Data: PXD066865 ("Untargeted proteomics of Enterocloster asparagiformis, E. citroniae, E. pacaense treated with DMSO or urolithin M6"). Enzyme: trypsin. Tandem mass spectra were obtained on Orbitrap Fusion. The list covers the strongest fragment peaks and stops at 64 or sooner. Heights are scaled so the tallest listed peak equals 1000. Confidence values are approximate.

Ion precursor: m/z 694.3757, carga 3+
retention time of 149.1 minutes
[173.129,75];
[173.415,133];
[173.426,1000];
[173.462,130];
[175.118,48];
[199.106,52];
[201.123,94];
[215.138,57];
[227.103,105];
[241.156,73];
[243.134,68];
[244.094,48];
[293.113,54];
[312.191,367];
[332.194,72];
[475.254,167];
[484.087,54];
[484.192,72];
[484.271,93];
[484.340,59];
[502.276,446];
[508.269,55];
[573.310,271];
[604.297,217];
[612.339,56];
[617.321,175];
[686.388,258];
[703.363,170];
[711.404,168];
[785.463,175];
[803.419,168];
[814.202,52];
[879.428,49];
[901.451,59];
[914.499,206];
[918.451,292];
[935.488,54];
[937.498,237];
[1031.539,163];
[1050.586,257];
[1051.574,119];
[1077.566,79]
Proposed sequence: no confident match